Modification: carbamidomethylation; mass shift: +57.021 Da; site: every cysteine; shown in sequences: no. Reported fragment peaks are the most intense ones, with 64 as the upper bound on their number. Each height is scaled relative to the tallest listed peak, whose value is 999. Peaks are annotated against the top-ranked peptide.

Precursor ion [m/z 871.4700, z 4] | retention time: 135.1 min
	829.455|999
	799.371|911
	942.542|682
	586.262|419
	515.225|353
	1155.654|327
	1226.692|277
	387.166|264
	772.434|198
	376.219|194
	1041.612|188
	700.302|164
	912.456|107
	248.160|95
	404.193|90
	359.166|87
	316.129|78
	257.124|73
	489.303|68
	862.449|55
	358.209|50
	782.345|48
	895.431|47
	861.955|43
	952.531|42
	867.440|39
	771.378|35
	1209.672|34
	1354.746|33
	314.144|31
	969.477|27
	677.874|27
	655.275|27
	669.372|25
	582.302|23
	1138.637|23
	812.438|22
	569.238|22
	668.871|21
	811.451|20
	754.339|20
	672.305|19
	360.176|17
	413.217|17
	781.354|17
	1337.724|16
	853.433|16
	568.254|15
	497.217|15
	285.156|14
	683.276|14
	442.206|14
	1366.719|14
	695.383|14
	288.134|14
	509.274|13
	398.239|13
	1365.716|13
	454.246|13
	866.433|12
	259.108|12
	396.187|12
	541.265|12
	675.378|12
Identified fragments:
- y2 +TK, 248.160
- y3 +Q, 376.219
- y4 +I, 489.303
- y5 +W, 675.378
- y6 +P, 772.434
- y7 +G, 829.455
- y8 +I, 942.542
- y9 +V, 1041.612
- y10 +N, 1155.654
- y11 +A, 1226.692
- y12 +Q, 1354.746
- y12^2+, 677.874
- y3-H2O, 358.209
- y7-H2O, 811.451
- y7-NH3, 812.438
- y10-NH3, 1138.637
- y11-NH3, 1209.672
- y12-NH3, 1337.724
- y12-H2O^2+, 668.871
- y12-NH3^2+, 669.372
- internal-QQ, 257.124
- internal-ANV, 285.156
- internal-QAN, 314.144
- internal-ANVI, 398.239
- internal-QFGA, 404.193
- internal-QANV, 413.217
- internal-IGPW, 454.246
Interpretation: (+42.01)-EHARQQHNERLRKQFGAQANVIGPWIQTK [90%]
Explained intensity: 54%
Bond coverage: 11 of 28
Protein: Alpha-actinin-1 (ACTN1, P12814)
Measured neutral mass: 3481.851 Da

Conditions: Biological source: Homo sapiens. Ions fragmented via HCD.